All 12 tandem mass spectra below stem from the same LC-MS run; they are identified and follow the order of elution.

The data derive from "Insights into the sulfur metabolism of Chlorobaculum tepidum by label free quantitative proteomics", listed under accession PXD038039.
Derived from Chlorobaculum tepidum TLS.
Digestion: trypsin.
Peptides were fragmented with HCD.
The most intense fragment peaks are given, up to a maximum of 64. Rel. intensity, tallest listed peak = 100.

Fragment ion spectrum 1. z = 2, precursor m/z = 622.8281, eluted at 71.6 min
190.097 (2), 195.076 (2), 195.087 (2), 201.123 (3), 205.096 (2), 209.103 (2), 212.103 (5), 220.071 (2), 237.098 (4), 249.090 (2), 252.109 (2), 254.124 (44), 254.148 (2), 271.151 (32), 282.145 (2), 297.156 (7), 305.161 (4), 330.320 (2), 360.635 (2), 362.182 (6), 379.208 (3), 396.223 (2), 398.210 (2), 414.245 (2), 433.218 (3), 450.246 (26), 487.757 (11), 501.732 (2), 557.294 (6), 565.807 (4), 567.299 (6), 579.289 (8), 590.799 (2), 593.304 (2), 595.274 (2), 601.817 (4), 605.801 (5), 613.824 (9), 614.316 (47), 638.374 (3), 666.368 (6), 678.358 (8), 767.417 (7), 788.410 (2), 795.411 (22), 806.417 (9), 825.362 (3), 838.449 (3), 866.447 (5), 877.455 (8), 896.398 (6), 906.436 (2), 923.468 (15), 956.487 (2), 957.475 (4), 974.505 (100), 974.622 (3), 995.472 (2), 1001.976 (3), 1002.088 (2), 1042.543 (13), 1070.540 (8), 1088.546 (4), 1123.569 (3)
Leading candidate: NRPAQVEAGFR (99%)
Elemental formula: C53H85N19O16
Intensity explained: 85%
Cleavages seen: 10 of 10
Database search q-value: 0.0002
From protein: Bacteriochlorophyll a protein (fmoA, Q46393)
Labelled peaks:
- y9, 974.505
- prec-NH3++, 614.316
- b2-NH3, 254.124
- b2, 271.151
- y4, 450.246
- b7, 795.411
- b9, 923.468
- a10, 1042.543
- y9++, 487.757
- prec-H2O++, 613.824
- y7, 806.417
- y5, 579.289
- y6, 678.358
- y8, 877.455
- b10, 1070.540
- a7, 767.417
- int(PAQ), 297.156
- b6, 666.368
- b5, 567.299
- y3-NH3, 362.182
- y10-NH3++, 557.294
- b8, 866.447
- y10++, 565.807
- y9-NH3, 957.475
- y2-NH3, 305.161
- a8, 838.449
- y4-NH3, 433.218
- y3, 379.208
- a6, 638.374
- b9-NH3, 906.436
- b7++, 398.210
- y9-H2O, 956.487
- int(PAQV), 396.223
- y7-H2O, 788.410
- int(GF), 205.096

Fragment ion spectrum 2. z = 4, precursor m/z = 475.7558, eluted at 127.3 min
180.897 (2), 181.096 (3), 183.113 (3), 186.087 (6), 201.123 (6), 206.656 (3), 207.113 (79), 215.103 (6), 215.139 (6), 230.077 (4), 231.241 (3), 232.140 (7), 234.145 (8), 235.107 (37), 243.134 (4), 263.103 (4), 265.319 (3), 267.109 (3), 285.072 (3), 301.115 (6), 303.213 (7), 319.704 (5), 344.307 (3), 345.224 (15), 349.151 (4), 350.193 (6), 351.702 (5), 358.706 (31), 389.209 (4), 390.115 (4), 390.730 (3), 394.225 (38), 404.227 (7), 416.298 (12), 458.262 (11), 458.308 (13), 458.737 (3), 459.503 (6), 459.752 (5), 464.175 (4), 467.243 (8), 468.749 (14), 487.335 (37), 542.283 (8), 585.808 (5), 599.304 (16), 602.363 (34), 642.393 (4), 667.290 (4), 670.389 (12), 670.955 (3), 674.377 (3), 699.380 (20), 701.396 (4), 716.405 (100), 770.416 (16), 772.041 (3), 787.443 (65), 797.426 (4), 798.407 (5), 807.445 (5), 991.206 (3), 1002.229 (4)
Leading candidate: ARIESLHEFNPM[+15.9949]LGLR with an M+1 precursor (85%)
Elemental formula: C83H135N25O24S
Intensity explained: 15%
Cleavages seen: 7 of 15
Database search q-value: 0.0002
From protein: Pyruvate, phosphate dikinase (ppd, Q8KBV0)
Labelled peaks:
- b10++, 599.304
- y3, 345.224
- b8++, 468.749
- y4, 458.308
- b6, 670.389
- b9++, 542.283
- b7++, 404.227
- prec-CH4SO++++, 459.503
- y6++, 351.702
- y6-CH4SO++, 319.704
- prec-CH4SO++++ isotope, 459.752
- b7, 807.445
- a6, 642.393

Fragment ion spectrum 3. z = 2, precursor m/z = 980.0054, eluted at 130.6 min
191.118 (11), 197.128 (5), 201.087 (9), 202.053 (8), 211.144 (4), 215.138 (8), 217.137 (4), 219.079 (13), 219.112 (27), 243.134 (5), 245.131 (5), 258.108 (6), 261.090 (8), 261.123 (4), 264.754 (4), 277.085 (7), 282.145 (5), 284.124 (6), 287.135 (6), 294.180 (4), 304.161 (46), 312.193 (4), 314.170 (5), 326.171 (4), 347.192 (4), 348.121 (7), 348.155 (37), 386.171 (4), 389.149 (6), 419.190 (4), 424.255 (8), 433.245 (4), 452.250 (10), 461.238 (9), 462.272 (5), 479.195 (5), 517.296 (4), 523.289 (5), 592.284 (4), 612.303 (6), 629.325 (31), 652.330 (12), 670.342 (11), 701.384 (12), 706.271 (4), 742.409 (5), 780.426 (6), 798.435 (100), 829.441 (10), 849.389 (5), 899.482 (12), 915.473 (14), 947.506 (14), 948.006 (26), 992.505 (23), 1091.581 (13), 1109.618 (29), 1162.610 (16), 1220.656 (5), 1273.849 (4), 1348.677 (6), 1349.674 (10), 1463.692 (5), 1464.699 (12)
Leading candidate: FAEIMEQPLTPPSGIAEK with an M+1 precursor (99%)
Elemental formula: C88H140N20O28S
Intensity explained: 43%
Cleavages seen: 10 of 17
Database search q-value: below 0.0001
From protein: Alpha-amylase family protein (CT0304, Q8KFM2)
Labelled peaks:
- y8, 798.435
- b3, 348.155
- y11, 1109.618
- b2, 219.112
- y7, 701.384
- y9, 899.482
- a2, 191.118
- int(PPSGI), 452.250
- b4, 461.238
- int(MEQ), 389.149
- y8-H2O, 780.426
- int(PPSGIA), 523.289
- y12-NH3, 1220.656
- int(PPS), 282.145
- int(AEI), 314.170
- int(PLT-H2O), 294.180
- y3, 347.192
- int(PLT), 312.193
- a4, 433.245
- b5, 592.284
- y5, 517.296

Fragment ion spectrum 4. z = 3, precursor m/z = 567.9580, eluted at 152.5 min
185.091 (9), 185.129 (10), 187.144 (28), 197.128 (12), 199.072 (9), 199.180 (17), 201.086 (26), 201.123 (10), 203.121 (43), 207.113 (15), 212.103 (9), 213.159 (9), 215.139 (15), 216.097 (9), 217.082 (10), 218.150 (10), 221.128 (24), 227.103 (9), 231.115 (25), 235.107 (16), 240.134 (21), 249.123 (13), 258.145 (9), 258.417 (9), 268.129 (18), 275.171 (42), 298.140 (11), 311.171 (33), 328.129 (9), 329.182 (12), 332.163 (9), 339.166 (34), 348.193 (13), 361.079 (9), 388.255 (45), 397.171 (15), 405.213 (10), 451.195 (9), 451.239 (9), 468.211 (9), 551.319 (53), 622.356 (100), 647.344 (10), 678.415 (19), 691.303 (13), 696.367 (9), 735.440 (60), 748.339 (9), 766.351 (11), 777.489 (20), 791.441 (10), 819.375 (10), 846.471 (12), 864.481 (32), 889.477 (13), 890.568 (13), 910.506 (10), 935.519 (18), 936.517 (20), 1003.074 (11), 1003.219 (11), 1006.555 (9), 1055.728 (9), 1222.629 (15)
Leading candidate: VMTFSEAAELAYLGAK with an M+1 precursor (99%)
Elemental formula: C77H121N17O24S
Intensity explained: 60%
Cleavages seen: 12 of 15
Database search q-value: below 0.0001
From protein: Aspartokinase (lysC, Q8KG73)
Labelled peaks:
- y6, 622.356
- y7, 735.440
- y5, 551.319
- y4, 388.255
- a2, 203.121
- y3, 275.171
- y8, 864.481
- int(EA), 201.086
- b2, 231.115
- int(TF-CO), 221.128
- y9 isotope, 936.517
- y9, 935.519
- int(FS), 235.107
- y12, 1222.629
- int(FS-CO), 207.113
- int(TF), 249.123
- int(LAY), 348.193
- y8-H2O, 846.471
- b7, 766.351
- y2, 218.150
- int(AYLG), 405.213
- b8-H2O, 819.375
- y2-NH3, 201.123
- int(SE), 217.082
- int(LA), 185.129
- b3, 332.163
- y10, 1006.555
- int(SE-H2O), 199.072
- y3-NH3, 258.145
- b7-H2O, 748.339

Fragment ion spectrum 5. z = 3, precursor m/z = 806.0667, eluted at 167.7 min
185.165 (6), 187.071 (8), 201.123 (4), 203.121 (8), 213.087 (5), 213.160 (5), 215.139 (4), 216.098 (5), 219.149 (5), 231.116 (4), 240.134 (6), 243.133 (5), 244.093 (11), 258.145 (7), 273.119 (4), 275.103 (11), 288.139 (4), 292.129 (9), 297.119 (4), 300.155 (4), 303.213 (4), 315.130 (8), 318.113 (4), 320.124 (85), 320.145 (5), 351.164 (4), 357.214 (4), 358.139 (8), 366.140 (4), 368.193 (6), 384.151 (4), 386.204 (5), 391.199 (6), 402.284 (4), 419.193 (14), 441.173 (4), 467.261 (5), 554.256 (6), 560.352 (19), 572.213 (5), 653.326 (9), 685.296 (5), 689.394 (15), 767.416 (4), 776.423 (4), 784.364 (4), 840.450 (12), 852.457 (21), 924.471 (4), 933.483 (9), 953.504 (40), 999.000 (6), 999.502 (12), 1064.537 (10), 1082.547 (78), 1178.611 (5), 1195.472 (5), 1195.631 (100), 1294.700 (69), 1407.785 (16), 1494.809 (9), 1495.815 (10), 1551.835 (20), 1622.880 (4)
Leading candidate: DGFVMGEGAGSLVIETYESAVKR with an M+1 precursor (99%)
Elemental formula: C105H167N27O36S
Intensity explained: 86%
Cleavages seen: 17 of 22
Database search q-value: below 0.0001
From protein: 3-oxoacyl-[acyl-carrier-protein] synthase 2 (fabF, Q8KAN8)
Labelled peaks:
- y10, 1195.631
- b3, 320.124
- y9, 1082.547
- y11, 1294.700
- y8, 953.504
- y7, 852.457
- y14, 1551.835
- y5, 560.352
- y12, 1407.785
- y6, 689.394
- b4, 419.193
- y19++ isotope, 999.502
- y16++, 840.450
- int(GEG), 244.093
- y9-H2O, 1064.537
- y13 isotope, 1495.815
- a3, 292.129
- y13, 1494.809
- y18++, 933.483
- int(GE), 187.071
- int(GEGA), 315.130
- int(VM-CO), 203.121
- int(GSL), 258.145
- y19++, 999.000
- int(LV-CO), 185.165
- int(GSL-H2O), 240.134
- a4, 391.199
- int(LV), 213.160
- y10-NH3, 1178.611
- int(AGS), 216.098
- int(IE), 243.133
- int(VM), 231.116
- y15, 1622.880
- int(SL), 201.123
- int(VMG), 288.139
- y18-H2O++, 924.471
- y2, 303.213
- y14-H2O++, 767.416
- y14++, 776.423
- int(GSLV), 357.214
- int(MGE), 318.113
- y3, 402.284
- int(GAGS), 273.119
- int(IE-CO), 215.139

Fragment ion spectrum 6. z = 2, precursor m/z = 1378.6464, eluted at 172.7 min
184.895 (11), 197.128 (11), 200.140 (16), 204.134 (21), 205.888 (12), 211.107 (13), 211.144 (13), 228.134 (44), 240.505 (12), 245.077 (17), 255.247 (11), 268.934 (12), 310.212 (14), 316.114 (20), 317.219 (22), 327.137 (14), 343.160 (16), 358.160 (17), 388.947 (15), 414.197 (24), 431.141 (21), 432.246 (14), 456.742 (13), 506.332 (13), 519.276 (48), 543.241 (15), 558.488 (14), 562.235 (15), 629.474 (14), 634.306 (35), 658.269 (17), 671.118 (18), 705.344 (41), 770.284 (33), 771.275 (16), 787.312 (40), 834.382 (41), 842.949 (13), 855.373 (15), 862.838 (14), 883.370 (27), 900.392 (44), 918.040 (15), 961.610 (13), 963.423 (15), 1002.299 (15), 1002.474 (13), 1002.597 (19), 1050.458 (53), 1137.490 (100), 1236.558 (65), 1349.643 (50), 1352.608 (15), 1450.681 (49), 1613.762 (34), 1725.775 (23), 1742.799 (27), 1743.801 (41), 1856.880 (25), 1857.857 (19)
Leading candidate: NLDAEDEIIEYTLVSSEEADSDLGK with an M+1 precursor (90%)
Elemental formula: C116H183N27O50
Intensity explained: 72%
Cleavages seen: 22 of 24
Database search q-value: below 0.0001
From protein: Transcription elongation factor GreA (greA, Q8KCH5)
Labelled peaks:
- y11, 1137.490
- y12, 1236.558
- y10, 1050.458
- y13, 1349.643
- y14, 1450.681
- y5, 519.276
- b2, 228.134
- b8, 900.392
- y7, 705.344
- y8, 834.382
- y16 isotope, 1743.801
- b7, 787.312
- y6, 634.306
- y15, 1613.762
- b7-NH3, 770.284
- y16, 1742.799
- b8-NH3, 883.370
- b4, 414.197
- y16-NH3, 1725.775
- y3, 317.219
- y2, 204.134
- int(DAED), 431.141
- int(DAE), 316.114
- int(ED), 245.077
- int(DEI), 358.160
- b6, 658.269
- b3, 343.160
- a2, 200.140
- b5, 543.241
- y9, 963.423
- y4, 432.246
- b2-NH3, 211.107

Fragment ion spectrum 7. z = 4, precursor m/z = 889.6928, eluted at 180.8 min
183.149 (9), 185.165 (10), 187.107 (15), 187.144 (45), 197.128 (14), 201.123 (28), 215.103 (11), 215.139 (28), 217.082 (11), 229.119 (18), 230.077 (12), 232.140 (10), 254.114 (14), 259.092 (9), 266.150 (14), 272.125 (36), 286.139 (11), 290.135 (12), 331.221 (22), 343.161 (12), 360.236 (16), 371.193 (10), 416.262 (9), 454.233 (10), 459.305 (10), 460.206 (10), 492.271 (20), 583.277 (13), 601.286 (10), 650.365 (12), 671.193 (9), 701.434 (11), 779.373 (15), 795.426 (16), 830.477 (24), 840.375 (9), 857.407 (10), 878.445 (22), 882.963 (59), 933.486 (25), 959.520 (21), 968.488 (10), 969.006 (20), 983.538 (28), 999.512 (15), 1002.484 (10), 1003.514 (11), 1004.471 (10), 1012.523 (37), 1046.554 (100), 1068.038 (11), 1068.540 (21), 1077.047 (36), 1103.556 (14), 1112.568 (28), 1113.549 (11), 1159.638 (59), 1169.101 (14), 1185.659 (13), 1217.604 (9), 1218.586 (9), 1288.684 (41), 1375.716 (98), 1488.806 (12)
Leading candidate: TLNDLNDAFVDIAESATPSVVTIYTETEVDRR with an M+1 precursor (90%)
Elemental formula: C153H244N40O57
Intensity explained: 35%
Cleavages seen: 12 of 31
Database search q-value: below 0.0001
From protein: Serine protease (CT1447, Q8KCH4)
Labelled peaks:
- y15++, 882.963
- a2, 187.144
- y18++, 1012.523
- y19++, 1077.047
- y20++, 1112.568
- b2, 215.139
- y16++, 933.486
- y2, 331.221
- y19-NH3++, 1068.540
- y17++, 969.006
- b10, 1103.556
- y21++, 1169.101
- b2-H2O, 197.128
- int(LND), 343.161
- y19-H2O++, 1068.038
- y18-H2O++, 1003.514
- int(TPS), 286.139
- b9, 1004.471
- b8, 857.407
- b8-NH3, 840.375
- y22-H2O++, 1217.604
- b11, 1218.586

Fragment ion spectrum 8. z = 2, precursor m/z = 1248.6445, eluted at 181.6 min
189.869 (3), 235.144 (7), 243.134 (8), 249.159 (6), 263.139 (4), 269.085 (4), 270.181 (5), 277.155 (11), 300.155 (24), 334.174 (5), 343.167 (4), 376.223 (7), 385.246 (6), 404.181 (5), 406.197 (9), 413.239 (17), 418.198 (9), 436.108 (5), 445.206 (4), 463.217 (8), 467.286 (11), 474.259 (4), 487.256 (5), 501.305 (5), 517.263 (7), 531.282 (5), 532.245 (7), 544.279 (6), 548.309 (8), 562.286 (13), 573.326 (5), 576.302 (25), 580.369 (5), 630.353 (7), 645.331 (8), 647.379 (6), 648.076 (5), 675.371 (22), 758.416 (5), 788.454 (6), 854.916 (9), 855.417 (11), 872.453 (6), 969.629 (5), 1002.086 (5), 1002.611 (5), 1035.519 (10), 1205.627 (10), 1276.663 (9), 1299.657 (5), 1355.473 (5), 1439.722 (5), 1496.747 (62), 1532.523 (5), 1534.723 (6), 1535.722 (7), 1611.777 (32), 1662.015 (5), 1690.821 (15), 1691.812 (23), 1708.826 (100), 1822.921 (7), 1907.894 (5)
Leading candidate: GLELYVIPN[+0.9840]GYAGLYNLLNQDR (90%)
Elemental formula: C114H174N28O35
Intensity explained: 72%
Cleavages seen: 15 of 21
From protein: Phosphofructokinase (pfk-1, Q8KC23)
Labelled peaks:
- y15, 1708.826
- y13, 1496.747
- y14, 1611.777
- b5, 576.302
- b3, 300.155
- y15-NH3, 1691.812
- b6, 675.371
- b4, 413.239
- y15-H2O, 1690.821
- int(LY), 277.155
- y15++ isotope, 855.417
- y10, 1205.627
- y8, 1035.519
- y15++, 854.916
- y11, 1276.663
- int(ELY), 406.197
- a5, 548.309
- int(LE), 243.134
- y5, 645.331
- y4, 532.245
- int(LYV), 376.223
- int(YV-CO), 235.144
- a6, 647.379
- int(LY-CO), 249.159
- y7, 872.453
- a4, 385.246
- b7, 788.454
- y12, 1439.722
- y6, 758.416
- int(GLY), 334.174
- int(YV), 263.139

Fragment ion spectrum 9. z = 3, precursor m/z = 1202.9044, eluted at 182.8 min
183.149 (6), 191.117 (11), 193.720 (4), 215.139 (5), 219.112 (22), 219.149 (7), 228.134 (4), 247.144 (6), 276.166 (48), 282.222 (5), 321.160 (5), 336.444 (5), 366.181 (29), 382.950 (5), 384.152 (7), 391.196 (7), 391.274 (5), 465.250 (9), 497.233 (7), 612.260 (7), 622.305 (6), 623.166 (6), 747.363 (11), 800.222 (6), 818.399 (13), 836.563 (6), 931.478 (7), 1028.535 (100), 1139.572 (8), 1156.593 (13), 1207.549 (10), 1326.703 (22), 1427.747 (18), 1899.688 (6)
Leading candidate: AFFVMDPDGNLIEFYSM[+15.9949]NATGLQPLAENIDTR with an M+1 precursor (85%) or AFFVM[+15.9949]DPDGNLIEFYSMNATGLQPLAENIDTR with an M+1 precursor (5%)
Elemental formula: C160H241N39O52S2
Intensity explained: 82%
Cleavages seen: 13 of 31
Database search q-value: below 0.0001
From protein: Glutathione S-transferase, fosfomycin resistance protein, putative (CT0249, Q8KFS3)
Labelled peaks under the best match:
- y9, 1028.535
- y2, 276.166
- b3, 366.181
- y12, 1326.703
- b2, 219.112
- y13, 1427.747
- y7, 818.399
- y10, 1156.593
- a2, 191.117
- y6, 747.363
- b11, 1207.549
- b4, 465.250
- y10-NH3, 1139.572
- int(PDGN), 384.152
- int(PDGNL), 497.233
- int(FV-CO), 219.149
- y3, 391.196
- y8, 931.478
- int(FV), 247.144
- int(NL), 228.134

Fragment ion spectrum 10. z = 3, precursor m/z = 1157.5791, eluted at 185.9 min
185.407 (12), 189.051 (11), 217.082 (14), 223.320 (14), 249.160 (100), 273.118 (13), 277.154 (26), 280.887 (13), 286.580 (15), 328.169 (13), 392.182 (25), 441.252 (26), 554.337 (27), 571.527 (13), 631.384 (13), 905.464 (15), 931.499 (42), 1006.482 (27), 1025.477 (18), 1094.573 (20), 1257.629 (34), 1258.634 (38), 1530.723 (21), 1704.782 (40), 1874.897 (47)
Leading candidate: YIDTGGNAPVMLLLHGISSSADYYGPSMSLLAR with an M+1 precursor (90%)
Elemental formula: C154H241N39O48S2
Intensity explained: 79%
Cleavages seen: 9 of 32
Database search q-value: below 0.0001
From protein: Lipase, putative (CT1312, Q8KCU8)
Labelled peaks:
- a2, 249.160
- y18, 1874.897
- y9, 931.499
- y16, 1704.782
- y11 isotope, 1258.634
- y11, 1257.629
- y19++, 1006.482
- int(PVMLL), 554.337
- int(PVML), 441.252
- b2, 277.154
- b3, 392.182
- y14, 1530.723
- y10, 1094.573
- int(DT), 217.082
- int(PVM), 328.169

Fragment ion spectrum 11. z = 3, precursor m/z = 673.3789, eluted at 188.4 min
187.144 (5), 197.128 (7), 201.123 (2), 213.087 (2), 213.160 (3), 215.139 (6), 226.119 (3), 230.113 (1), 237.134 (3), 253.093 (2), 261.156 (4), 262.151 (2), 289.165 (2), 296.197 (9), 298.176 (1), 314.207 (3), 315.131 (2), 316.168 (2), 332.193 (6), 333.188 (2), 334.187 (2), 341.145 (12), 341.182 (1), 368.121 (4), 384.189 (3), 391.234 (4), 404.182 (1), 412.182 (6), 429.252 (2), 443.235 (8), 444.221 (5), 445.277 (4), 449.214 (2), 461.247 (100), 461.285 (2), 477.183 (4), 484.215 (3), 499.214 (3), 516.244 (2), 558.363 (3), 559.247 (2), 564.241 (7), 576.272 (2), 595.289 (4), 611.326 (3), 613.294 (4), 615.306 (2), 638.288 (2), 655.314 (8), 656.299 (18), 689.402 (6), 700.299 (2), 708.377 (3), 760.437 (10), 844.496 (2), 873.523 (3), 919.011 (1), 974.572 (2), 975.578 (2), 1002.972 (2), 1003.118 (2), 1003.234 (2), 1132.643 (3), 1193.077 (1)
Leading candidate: ITVLGAGSWGTTLAMLLANK with an M+1 precursor (99%)
Elemental formula: C91H153N23O26S
Intensity explained: 23%
Cleavages seen: 11 of 19
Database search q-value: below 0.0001
From protein: Glycerol-3-phosphate dehydrogenase [NAD(P)+] (gpsA, Q8KG76)
Labelled peaks:
- y7, 760.437
- b3-H2O, 296.197
- b2-H2O, 197.128
- y3, 332.193
- b2, 215.139
- y6, 689.402
- a2, 187.144
- y4, 445.277
- y2, 261.156
- y5, 558.363
- y8, 873.523
- y11, 1132.643
- b3, 314.207
- int(LAM), 316.168
- y9 isotope, 975.578
- y9, 974.572
- int(LAML), 429.252

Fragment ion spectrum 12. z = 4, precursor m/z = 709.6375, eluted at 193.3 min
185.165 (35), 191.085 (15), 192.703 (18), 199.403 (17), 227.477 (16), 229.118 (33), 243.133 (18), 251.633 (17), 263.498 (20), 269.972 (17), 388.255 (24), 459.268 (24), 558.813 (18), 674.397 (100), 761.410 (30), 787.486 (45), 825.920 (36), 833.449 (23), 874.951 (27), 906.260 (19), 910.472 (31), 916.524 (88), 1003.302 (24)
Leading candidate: RYAVALLEVAVEGNFLEKVTEDLQK with an M+1 precursor (90%)
Elemental formula: C128H208N32O40
Intensity explained: 53%
Cleavages seen: 6 of 24
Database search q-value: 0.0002
From protein: ATP synthase subunit delta (atpH, Q8KGF0)
Labelled peaks:
- b6, 674.397
- b8, 916.524
- b7, 787.486
- int(EV), 229.118
- y16++, 910.472
- y15++, 874.951
- y3, 388.255
- int(LE), 243.133